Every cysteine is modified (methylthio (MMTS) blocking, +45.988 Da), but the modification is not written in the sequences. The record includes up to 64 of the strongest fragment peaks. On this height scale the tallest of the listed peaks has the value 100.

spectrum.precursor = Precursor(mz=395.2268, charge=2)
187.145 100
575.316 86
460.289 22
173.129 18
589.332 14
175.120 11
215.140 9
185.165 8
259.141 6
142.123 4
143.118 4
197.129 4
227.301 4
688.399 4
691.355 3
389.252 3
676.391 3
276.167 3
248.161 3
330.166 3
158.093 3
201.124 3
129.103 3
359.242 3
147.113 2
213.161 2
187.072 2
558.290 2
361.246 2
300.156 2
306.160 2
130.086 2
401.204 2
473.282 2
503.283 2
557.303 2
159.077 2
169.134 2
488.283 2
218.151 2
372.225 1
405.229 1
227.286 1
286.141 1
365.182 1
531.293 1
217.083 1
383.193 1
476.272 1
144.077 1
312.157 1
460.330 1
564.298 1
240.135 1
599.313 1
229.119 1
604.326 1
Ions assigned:
187.145 → a2
575.316 → y5
460.289 → y4
175.120 → y1
215.140 → b2
259.141 → y2-NH3
197.129 → b2-H2O
688.399 → y6
389.252 → y3
276.167 → y2
330.166 → b3
158.093 → y1-NH3
201.124 → internal-ID-CO
187.072 → internal-DA
558.290 → y5-NH3
300.156 → internal-IDA
401.204 → b4
557.303 → y5-H2O
159.077 → internal-DA-CO
372.225 → y3-NH3
383.193 → b4-H2O
312.157 → b3-H2O
229.119 → internal-ID
Possible peptides:
* TIDALTR (prob. 99%)
Modified residues: none | Calculated mass: 788.4392 Da | Backbone bonds with an ion: 6 of 6 | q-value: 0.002 | Neutral mass: 788.439 Da

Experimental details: This one is from Arabidopsis thaliana. The protease used was trypsin. For these measurements the instrument was Orbitrap Exploris 480 and fragmentation was done by HCD.